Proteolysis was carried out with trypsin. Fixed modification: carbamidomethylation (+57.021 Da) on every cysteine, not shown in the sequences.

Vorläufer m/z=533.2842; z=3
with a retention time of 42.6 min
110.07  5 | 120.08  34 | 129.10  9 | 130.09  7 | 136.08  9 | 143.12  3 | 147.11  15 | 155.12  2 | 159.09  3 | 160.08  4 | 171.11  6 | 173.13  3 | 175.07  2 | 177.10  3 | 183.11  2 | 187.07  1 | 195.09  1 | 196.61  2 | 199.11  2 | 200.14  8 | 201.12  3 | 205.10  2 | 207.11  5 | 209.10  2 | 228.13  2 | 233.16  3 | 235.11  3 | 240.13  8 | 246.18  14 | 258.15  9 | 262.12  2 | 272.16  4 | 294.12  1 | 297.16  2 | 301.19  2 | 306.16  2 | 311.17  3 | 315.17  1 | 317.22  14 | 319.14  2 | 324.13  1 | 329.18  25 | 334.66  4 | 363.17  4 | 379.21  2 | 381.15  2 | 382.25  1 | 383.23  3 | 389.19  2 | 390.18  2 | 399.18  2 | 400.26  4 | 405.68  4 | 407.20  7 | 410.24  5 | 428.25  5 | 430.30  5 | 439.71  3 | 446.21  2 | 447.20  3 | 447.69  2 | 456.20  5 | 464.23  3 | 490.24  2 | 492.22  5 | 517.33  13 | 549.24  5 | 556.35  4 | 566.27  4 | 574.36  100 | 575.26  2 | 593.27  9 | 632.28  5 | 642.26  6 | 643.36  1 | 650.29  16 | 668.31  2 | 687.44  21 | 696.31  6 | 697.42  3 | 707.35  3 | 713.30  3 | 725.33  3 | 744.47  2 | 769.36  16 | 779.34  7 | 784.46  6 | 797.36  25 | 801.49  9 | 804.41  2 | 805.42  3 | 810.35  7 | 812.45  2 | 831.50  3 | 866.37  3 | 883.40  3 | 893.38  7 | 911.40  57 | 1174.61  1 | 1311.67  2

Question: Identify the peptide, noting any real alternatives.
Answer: TPAHGEGFNIGSIAVK, very strong, 99%

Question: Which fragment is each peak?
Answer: 574.36 [y6], 911.40 [b9], 120.08 [immonium F], 329.18 [internal GSIA], 797.36 [b8], 687.44 [y7], 650.29 [b7], 769.36 [a8], 147.11 [y1], 317.22 [y3], 246.18 [y2], 517.33 [y5], 258.15 [internal IGS], 129.10 [y1-H2O], 801.49 [y8], 593.27 [b6], 200.14 [internal NI-CO], 240.13 [internal IGS-H2O], 130.09 [y1-NH3], 407.20 [b4], 779.34 [b8-H2O], 784.46 [y8-NH3], 171.11 [a2], 430.30 [y4], 632.28 [b7-H2O], 492.22 [internal PAHGE], 549.24 [internal PAHGEG], 456.20 [b9^2+], 272.16 [internal SIA], 556.35 [y6-H2O], 177.10 [internal GF-CO], 201.12 [internal SI], 464.23 [b5], 173.13 [internal SI-CO], 883.40 [a9], 447.20 [b9-H2O^2+], 183.11 [internal SI-H2O], 199.11 [b2], 262.12 [internal FN], 446.21 [b5-H2O], 228.13 [internal NI], 379.21 [a4], 306.16 [internal PAH], 209.10 [internal AH], 390.18 [b8-H2O^2+], 575.26 [b6-H2O], 389.19 [b4-H2O], 1311.67 [y13-NH3], 205.10 [internal GF], 381.15 [internal HGEG], 447.69 [b9-NH3^2+], 319.14 [internal GFN], 324.13 [internal HGE], 195.09 [internal HG], 187.07 [internal GE], 1174.61 [y12-NH3]

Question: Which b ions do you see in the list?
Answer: b2, b4, b5, b6, b7, b8 and b9.

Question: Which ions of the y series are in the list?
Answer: y1, y2, y3, y4, y5, y6, y7 and y8.

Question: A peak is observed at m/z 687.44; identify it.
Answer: m/z 687.44 is labelled y7, which refers to the last 7 residues (IGSIAVK), charge 1+.